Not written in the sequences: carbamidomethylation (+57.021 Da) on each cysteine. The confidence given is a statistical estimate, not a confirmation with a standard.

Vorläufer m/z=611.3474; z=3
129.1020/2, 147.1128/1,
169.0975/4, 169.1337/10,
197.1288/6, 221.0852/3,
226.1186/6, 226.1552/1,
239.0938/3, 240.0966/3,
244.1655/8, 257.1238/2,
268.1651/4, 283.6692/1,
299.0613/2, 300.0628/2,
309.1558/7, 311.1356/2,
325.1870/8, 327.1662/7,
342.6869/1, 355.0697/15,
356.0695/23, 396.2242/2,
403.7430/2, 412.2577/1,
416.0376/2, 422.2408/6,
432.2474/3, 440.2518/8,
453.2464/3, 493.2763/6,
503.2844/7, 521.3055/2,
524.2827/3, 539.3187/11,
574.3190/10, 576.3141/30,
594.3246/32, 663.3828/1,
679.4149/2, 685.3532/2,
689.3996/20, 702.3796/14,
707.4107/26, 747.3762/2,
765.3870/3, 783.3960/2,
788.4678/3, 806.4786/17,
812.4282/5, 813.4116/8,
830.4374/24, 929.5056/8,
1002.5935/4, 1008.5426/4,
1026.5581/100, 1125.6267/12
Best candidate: PAVPQTIVPVQQAASTPK (secure)
Chemical formula: C82H138N22O25
Theoretical neutral mass: 1831.0203 Da
Precursor mass error: +0.0 ppm
Explained intensity: 85%
Backbone bonds with an ion: 14 of 17
Order not fixed by the main ion series: P1-A2, P4-Q5, S15-T16
Fragment ions:
y1-H2O: 129.10
y1: 147.11
b2: 169.10
internal VP-CO: 169.13
internal VP: 197.13
internal PQ: 226.12
y2-H2O: 226.16
y2: 244.17
internal QQ: 257.12
b3: 268.17
internal PQT-H2O: 309.16
internal VPQ: 325.19
internal PQT: 327.17
y7-H2O(2+): 342.69
internal AVPQ: 396.22
y4: 432.25
internal PQTI: 440.25
internal PVQQ: 453.25
b5: 493.28
y5: 503.28
internal PVQQA: 524.28
internal PQTIV: 539.32
y6: 574.32
b6-H2O: 576.31
b6: 594.32
a7: 679.41
y7-NH3: 685.35
b7-H2O: 689.40
y7: 702.38
b7: 707.41
b8-H2O: 788.47
b8: 806.48
y8-H2O: 812.43
y8-NH3: 813.41
y8: 830.44
y9: 929.51
b10: 1002.59
y10-H2O: 1008.54
y10: 1026.56
y11: 1125.63

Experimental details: Species listed for the study: Spodoptera frugiperda and Trichoplusia ni. Protease for the digest: trypsin. The peak lists were processed by MaxQuant, which moves fragments of known charge to their 1+ m/z.